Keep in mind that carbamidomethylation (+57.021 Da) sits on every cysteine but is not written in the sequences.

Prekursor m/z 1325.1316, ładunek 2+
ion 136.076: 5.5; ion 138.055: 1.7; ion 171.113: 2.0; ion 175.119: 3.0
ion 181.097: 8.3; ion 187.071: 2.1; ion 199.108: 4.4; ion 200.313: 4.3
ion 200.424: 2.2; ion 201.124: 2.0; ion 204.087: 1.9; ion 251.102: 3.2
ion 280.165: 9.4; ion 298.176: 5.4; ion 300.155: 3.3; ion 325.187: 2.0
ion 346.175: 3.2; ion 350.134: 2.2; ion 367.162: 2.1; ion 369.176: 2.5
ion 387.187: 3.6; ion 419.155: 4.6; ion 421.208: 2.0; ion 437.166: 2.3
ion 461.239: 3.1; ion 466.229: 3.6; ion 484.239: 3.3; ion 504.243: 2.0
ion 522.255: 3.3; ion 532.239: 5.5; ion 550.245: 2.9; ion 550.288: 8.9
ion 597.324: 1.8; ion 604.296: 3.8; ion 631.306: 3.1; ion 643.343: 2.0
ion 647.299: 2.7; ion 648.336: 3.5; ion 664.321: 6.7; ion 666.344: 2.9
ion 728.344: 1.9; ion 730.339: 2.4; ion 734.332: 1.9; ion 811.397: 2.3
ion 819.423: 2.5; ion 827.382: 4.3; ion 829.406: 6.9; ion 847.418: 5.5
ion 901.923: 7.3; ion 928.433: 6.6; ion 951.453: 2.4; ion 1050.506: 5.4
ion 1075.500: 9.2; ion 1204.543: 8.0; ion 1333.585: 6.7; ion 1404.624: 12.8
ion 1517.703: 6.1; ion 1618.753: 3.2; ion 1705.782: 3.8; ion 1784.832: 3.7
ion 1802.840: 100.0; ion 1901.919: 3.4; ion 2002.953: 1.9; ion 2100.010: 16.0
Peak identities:
- imm(Y), 136.076
- int(IG), 171.113
- y1, 175.119
- int(PT-H2O), 181.097
- int(GE), 187.071
- int(PT), 199.108
- int(SI), 201.124
- b2, 251.102
- int(PTV-H2O), 280.165
- int(PTV), 298.176
- int(IGE), 300.155
- b3-H2O, 346.175
- int(SIGE), 387.187
- b4, 421.208
- a5, 522.255
- b5-H2O, 532.239
- b5, 550.245
- b6, 647.299
- y5, 664.321
- b7-H2O, 730.339
- a8, 819.423
- y6, 827.382
- b8-H2O, 829.406
- b8, 847.418
- y15^2, 901.923
- y7, 928.433
- y16^2, 951.453
- y18^2, 1050.506
- y8, 1075.500
- y9, 1204.543
- y10, 1333.585
- y11, 1404.624
- y12, 1517.703
- y13, 1618.753
- y14, 1705.782
- y15-H2O, 1784.832
- y15, 1802.840
- y16, 1901.919
- y17, 2002.953
Hits:
  YSIGEPTVPSTLAEEFTYNPFMR	firm
Mods: none | Formula: C121H177N27O38S | Calculated mass: 2648.2469 Da | Mass error: +0.7 ppm | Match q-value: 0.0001 | Protein's organism: Homo sapiens | Observed mass: 2648.249 Da | Order not shown by the fragments: Y1-S2, I3-G4, N19-M22

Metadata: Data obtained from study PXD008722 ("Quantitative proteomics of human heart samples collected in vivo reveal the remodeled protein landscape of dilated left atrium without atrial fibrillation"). Organism(s): Homo sapiens. Digest: trypsin. Acquired on Q Exactive with HCD.